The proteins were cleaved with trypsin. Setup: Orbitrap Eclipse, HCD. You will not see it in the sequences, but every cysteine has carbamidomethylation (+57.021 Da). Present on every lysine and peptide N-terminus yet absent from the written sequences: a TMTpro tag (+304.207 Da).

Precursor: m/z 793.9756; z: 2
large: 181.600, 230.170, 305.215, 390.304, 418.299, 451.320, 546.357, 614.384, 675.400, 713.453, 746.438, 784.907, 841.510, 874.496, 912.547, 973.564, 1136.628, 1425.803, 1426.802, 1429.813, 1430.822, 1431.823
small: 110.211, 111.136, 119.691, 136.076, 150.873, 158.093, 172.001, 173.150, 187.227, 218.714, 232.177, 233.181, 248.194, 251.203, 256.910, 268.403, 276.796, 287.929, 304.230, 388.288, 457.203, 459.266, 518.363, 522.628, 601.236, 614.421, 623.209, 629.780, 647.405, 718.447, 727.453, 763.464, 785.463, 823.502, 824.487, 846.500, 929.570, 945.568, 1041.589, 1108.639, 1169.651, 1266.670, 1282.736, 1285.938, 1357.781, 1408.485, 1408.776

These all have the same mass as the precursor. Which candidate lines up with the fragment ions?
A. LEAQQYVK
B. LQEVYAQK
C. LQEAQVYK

LQEAQVYK (C).

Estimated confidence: 99%
What each peak is:
874.50 → b5
614.38 → y2
418.30 → b1
973.56 → b6
451.32 → y1
675.40 → b3
746.44 → b4
713.45 → y3
305.22 → tag ion
912.55 → y5
546.36 → b2
390.30 → a1
1136.63 → b7
841.51 → y4
1169.65 → y7
1041.59 → y6
846.50 → a5
647.41 → a3
945.57 → a6
518.36 → a2
785.46 → prec-NH3²⁺
718.45 → a4
824.49 → y4-NH3
457.20 → QEAQ internal
823.50 → y4-H2O
1108.64 → a7
136.08 → Y immonium